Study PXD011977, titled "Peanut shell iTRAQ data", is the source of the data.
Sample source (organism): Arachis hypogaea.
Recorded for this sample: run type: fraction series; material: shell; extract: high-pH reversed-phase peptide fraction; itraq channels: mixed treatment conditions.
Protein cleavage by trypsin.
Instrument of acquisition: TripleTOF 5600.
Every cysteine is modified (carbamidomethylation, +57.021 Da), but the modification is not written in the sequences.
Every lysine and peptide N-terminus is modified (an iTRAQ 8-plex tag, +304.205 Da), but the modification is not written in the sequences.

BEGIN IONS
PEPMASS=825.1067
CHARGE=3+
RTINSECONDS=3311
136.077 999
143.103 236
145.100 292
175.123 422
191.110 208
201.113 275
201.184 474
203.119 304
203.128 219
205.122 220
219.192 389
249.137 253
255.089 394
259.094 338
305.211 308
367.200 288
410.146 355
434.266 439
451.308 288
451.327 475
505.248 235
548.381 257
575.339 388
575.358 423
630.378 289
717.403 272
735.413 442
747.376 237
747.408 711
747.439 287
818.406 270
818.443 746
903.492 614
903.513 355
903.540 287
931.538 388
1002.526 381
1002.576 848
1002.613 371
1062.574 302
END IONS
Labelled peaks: 175.123 y1+; 575.358 y5+; 747.408 y7+; 818.443 y8+; 931.538 y9+; 1062.574 y10+; 434.266 b1+; 735.413 b4+; 903.513 b6+; 1002.576 b7+; 630.378 b3-H2O+; 717.403 b4-H2O+; 136.077 Y immonium
Top candidate: EITSPAVYMDMLAGDSSILR - 90%
PTMs: only the fixed ones
Molecular formula: C100[13C]7H177N26[15N]O35S2
Calculated mass: 2472.2547 Da
Precursor mass error: +17.6 ppm
Bond coverage: 10 of 19
Protein: SLH domain-containing protein (Ahy_A05g022182, A0A445CZW9)
Position in protein: 354-373
Species: Arachis hypogaea
Precursor neutral mass: 2472.298 Da
Order not fixed by the main ion series: I2-S4, P5-A6, Y8-D10, G14-D15, S16-L19